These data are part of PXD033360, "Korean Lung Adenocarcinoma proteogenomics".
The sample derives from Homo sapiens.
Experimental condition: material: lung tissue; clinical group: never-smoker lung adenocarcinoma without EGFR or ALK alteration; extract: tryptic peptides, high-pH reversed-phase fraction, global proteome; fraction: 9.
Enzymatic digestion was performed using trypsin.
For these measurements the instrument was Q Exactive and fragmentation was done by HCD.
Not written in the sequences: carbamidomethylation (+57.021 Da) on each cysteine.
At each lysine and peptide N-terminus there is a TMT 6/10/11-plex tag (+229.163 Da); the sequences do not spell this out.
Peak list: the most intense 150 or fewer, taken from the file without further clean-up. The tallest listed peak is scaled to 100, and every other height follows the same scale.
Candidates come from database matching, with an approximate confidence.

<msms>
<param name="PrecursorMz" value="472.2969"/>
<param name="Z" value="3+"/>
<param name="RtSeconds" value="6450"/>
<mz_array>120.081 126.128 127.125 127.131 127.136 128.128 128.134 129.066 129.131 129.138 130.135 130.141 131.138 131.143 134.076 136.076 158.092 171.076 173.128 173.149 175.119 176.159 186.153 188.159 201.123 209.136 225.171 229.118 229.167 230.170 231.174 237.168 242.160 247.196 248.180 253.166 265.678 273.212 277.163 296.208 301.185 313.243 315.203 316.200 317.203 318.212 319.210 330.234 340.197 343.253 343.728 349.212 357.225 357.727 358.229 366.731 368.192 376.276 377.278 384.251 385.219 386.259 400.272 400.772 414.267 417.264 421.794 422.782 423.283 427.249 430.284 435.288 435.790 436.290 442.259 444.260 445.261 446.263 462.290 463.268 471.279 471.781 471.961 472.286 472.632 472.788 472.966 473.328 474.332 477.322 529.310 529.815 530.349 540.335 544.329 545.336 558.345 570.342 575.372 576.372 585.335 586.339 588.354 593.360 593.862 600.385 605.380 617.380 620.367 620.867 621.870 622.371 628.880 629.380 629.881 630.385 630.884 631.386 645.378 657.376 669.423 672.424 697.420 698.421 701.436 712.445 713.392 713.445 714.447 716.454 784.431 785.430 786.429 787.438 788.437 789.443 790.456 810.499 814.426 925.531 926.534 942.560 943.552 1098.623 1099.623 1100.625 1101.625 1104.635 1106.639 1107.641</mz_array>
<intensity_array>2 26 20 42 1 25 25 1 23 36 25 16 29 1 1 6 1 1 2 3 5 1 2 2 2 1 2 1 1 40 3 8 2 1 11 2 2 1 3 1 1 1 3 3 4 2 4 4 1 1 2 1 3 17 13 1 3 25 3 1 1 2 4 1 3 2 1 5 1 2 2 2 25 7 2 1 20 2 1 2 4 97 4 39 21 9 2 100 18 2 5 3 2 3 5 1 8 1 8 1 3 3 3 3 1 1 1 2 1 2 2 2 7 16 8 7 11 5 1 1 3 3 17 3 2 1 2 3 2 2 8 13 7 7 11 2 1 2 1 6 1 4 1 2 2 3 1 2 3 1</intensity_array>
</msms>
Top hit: QSLRLDPK
Assignment confidence: good, 95%
Molecular formula: C57[13C]8H113N15[15N]2O17; Monoisotopic mass: 1413.8709 Da; Matched intensity: 43%; Cleavages seen: 6 of 7; Protein match: Very-long-chain enoyl-CoA reductase (TECR, Q9NZ01); Position in protein: 48-55; Species: Homo sapiens
Assigned peaks:
  376.276 y(1)
  237.168 y(2)^2
  588.354 y(3)
  701.436 y(4)
  445.261 b(2)
  558.345 b(3)
  357.727 b(4)^2
  414.267 b(5)^2
  942.560 b(6)
  570.342 y(3)-H2O
  427.249 b(2)-H2O
  540.335 b(3)-H2O
  697.420 b(4)-NH3
  349.212 b(4)-NH3^2
  810.499 b(5)-NH3
  925.531 b(6)-NH3
  463.268 b(6)-NH3^2
  330.234 a(1)
  417.264 a(2)
  530.349 a(3)
  357.225 internal SLR
  385.219 internal RLD
  230.170 whole tag
  126.128 tag reporter
  127.125 tag reporter
  127.131 tag reporter
  127.136 tag reporter
  128.128 tag reporter
  128.134 tag reporter
  129.131 tag reporter
  129.138 tag reporter
  130.135 tag reporter
  130.141 tag reporter
  131.138 tag reporter
  131.143 tag reporter
  231.174 whole tag iso1
  358.229 b(4)^2 iso1
  377.278 y(1) iso1
  446.263 b(2) iso1
  698.421 b(4)-NH3 iso1
  926.534 b(6)-NH3 iso1